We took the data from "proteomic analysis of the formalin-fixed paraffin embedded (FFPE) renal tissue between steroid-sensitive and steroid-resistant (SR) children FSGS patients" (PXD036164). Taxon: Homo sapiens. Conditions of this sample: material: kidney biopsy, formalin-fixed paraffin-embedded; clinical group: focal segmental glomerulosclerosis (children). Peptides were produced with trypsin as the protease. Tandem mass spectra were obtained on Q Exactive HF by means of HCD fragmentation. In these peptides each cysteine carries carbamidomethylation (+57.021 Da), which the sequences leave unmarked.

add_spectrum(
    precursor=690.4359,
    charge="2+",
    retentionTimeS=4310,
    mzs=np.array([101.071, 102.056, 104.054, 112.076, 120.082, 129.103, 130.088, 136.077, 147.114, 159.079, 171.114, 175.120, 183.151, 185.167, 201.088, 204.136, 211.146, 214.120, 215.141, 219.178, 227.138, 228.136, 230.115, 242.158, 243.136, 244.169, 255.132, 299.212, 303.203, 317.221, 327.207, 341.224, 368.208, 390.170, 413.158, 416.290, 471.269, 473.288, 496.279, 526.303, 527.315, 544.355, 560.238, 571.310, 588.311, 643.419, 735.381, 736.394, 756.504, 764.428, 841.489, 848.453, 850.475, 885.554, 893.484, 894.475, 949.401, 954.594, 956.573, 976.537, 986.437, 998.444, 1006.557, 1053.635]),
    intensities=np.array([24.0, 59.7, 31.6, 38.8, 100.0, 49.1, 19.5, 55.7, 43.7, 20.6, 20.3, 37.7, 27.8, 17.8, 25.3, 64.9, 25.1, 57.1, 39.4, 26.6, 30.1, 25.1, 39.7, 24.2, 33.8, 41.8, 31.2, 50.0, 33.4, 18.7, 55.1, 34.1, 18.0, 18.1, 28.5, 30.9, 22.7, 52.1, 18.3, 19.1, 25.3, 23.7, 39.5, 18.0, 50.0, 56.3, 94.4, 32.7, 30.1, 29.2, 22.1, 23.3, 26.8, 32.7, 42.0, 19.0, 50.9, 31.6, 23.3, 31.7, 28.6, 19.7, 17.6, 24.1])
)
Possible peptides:
- K(fo)GIVLLEELLPK - 0.90
PTMs: formylation on K1
Chemical formula: C65H114N14O18
Calculated mass: 1378.8436 Da
Backbone bonds with an ion: 6 of 11
Organism: Homo sapiens
Observed mass: 1378.857 Da
Order taken from the database: K1-G2, L6-L10
Assignments:
E immonium 102.056
a1 129.103
y1-17 130.088
y1 147.114
b2 214.120
y2-17 227.138
y2 244.169
a3 299.212
b3 327.207
y7 841.489
b8-17 893.484
y8 954.594
y9 1053.635